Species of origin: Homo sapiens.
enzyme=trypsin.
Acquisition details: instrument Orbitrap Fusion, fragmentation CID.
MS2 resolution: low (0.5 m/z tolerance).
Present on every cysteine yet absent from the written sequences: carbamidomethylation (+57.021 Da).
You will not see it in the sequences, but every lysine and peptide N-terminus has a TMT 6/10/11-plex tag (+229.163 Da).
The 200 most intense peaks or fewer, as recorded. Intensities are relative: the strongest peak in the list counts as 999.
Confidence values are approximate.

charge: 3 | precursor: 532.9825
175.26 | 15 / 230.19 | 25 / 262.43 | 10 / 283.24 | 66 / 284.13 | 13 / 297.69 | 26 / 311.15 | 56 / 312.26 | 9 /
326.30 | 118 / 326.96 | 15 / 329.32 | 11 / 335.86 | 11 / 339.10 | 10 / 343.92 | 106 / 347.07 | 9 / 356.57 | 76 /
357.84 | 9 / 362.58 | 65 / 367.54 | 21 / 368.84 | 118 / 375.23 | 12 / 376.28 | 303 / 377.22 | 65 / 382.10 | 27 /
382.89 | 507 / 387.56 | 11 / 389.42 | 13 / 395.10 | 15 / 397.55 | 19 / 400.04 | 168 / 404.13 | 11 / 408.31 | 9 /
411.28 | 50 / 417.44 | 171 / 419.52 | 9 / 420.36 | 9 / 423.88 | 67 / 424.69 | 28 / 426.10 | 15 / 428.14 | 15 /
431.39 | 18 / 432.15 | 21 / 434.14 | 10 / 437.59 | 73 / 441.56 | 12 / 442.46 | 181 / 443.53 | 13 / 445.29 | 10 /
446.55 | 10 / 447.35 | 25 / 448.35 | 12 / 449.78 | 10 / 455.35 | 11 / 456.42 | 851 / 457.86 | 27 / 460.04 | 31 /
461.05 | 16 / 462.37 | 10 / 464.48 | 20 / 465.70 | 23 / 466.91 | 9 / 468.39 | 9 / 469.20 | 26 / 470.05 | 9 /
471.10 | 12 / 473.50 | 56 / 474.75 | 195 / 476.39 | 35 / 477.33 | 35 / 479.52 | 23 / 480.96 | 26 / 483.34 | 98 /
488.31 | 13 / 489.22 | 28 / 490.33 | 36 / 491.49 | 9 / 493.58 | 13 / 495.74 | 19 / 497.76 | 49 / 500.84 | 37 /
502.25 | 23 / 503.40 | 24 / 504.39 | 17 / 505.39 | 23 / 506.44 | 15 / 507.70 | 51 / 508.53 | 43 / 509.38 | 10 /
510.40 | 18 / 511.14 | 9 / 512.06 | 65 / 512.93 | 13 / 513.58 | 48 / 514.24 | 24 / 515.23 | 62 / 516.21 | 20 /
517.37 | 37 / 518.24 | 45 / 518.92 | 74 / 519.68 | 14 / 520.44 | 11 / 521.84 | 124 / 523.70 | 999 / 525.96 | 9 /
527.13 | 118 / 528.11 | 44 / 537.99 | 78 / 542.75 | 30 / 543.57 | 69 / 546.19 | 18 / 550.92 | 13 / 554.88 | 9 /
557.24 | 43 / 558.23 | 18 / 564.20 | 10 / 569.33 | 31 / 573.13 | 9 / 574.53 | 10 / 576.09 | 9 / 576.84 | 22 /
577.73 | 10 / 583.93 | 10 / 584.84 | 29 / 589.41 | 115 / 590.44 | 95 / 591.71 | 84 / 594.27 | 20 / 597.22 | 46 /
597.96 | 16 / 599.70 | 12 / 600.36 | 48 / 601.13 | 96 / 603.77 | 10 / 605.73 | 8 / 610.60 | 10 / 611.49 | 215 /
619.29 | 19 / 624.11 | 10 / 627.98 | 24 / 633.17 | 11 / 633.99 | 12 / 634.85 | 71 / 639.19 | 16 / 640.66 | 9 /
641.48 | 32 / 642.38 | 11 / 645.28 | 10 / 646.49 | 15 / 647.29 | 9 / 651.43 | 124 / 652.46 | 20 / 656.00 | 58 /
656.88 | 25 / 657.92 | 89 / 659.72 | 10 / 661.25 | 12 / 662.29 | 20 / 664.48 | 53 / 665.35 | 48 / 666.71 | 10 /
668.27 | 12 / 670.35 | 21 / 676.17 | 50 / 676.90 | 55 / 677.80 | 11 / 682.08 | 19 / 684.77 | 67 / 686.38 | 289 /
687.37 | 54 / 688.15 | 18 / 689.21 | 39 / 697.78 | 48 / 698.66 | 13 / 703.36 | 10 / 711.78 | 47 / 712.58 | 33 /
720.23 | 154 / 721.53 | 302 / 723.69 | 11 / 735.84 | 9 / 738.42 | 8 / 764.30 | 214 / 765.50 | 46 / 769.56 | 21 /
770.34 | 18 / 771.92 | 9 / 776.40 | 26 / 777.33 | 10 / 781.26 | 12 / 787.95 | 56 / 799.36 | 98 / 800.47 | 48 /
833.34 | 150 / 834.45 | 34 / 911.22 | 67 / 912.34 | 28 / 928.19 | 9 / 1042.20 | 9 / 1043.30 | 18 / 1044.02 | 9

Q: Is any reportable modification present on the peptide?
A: No, none.

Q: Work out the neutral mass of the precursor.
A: From (m/z − 1.00728) × 3 we get 1595.926 Da.

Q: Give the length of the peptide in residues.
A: It has 9 residues.

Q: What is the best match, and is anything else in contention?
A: HNLGIFYFK
Est. probability: 0.99

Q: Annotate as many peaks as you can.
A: y1 at 376.28, y2 at 523.70, y3 at 686.38, y3(2+) at 343.92, y4 at 833.34, y4(2+) at 417.44, b4 at 651.43, b4(2+) at 326.30, b5 at 764.30, b5(2+) at 382.89, b6(2+) at 456.42, b8(2+) at 611.49, p-H2O(3+) at 527.13, y1 isotope at 377.22, b4 isotope at 652.46, y3 isotope at 687.37, b5 isotope at 765.50, y4 isotope at 834.45

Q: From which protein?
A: CCR4-NOT transcription complex subunit 10 (CNOT10, Q9H9A5), residues 309 to 317.

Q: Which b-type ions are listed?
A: b4, b5, b6 and b8.

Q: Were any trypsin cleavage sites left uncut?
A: The peptide contains none.